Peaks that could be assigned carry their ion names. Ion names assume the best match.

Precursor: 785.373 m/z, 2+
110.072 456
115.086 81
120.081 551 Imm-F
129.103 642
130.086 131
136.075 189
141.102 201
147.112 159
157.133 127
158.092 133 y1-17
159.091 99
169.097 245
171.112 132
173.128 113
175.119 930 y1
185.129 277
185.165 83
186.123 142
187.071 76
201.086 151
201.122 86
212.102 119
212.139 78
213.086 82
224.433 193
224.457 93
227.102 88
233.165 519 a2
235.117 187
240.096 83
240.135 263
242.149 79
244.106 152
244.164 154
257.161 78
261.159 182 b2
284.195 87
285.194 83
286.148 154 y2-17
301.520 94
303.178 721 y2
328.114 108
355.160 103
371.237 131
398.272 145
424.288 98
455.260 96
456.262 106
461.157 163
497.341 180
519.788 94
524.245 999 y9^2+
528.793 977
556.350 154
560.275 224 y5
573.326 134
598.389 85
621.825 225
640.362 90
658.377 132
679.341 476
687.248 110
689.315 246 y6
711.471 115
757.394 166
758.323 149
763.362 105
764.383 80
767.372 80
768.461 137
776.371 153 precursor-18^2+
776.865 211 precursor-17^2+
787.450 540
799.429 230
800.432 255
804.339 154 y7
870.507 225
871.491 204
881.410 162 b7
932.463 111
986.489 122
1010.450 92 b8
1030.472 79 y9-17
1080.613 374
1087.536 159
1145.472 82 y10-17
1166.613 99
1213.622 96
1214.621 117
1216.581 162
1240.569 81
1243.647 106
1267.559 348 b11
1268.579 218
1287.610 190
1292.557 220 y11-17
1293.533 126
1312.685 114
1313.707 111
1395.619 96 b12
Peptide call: FIFDSRDEAGEQR - 0.99
Chemical formula: C67H100N20O24 | Calculated monoisotopic mass: 1568.7219 Da | Matched intensity: 32% | Bonds covered: 7 of 12 | Source protein: Fumarate reductase iron-sulfur subunit (OGH68_22580, A0ABY6IAD2) | Residues: 195-207 | Measured neutral mass: 1568.731 Da | Order not shown by the fragments: F1-I2, F3-D4, S5-R6, A9-E11

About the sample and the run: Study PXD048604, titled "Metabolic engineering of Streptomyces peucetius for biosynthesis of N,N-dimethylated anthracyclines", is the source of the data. The sample comes from Streptomyces peucetius subsp. caesius. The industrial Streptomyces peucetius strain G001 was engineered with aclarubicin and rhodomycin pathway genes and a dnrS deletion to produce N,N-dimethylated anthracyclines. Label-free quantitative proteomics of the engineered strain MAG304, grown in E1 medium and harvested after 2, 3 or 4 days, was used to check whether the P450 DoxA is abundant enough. Protein digestion was performed with trypsin. The peptide ions were fragmented by HCD; the mass spectrometer was Q Exactive HF.